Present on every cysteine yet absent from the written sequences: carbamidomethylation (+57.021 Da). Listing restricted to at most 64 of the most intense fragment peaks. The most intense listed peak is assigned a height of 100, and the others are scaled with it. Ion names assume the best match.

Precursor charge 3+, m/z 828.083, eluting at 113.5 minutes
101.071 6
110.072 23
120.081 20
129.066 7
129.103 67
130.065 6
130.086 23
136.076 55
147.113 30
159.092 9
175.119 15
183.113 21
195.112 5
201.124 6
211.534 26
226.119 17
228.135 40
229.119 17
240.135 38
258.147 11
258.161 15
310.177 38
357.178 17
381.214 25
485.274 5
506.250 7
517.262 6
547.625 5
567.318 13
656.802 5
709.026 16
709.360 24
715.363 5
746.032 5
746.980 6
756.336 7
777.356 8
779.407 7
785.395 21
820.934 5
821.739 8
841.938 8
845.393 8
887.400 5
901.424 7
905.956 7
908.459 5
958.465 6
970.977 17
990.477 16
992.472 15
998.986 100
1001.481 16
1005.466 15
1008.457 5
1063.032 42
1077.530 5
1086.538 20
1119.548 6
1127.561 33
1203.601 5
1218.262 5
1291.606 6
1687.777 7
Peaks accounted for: y1 +K = 147.113; y2 +Y = 310.177; y3 +A = 381.214; y5 +SV = 567.318; y15^2 = 905.956; y17^2 +GE = 998.986; y18^2 +K = 1063.032; y19^2 +E = 1127.561; b2 +GA = 129.066; b3 +V = 228.135; b4 +E = 357.178; b5 +K = 485.274; b16^2 = 901.424; b18^2 +LS = 1001.481; b20^2 +VA = 1086.538; y1-H2O = 129.103; y1-NH3 = 130.086; y17-NH3^2 = 990.477; y21-H2O^2 = 1203.601; b18-H2O^2 = 992.472; b20-H2O^2 = 1077.530; a2 = 101.071; prec-H2O^3 = 821.739; int LS-H2O = 183.113; int LS = 201.124; int VE = 229.119; int EK-H2O = 240.135; int EK = 258.147; immonium Y = 136.076
Potential peptides: {"GAVEKGEELSCEERNLLSVAYK via the M+1 peak": "very likely, 90%"}
Elemental formula: C105H173N29O38S
Calculated monoisotopic mass: 2480.2217 Da
Share of listed intensity explained: 66%
Backbone bonds with an ion: 11 of 21
Protein match: 14-3-3 protein sigma (SFN, P31947)
Measured neutral mass: 2481.227 Da (M+1 peak)

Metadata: Organism(s): Homo sapiens. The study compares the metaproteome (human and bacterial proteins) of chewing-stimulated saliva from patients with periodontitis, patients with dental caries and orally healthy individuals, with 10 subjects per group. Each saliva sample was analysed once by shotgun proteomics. Conditions of this sample: material: stimulated saliva; extract: LysC and trypsin digest; method: nano-LC C18 reversed phase, Q Exactive HF, top12 DDA HCD. Proteolytic enzyme: trypsin. Peptides were fragmented with HCD.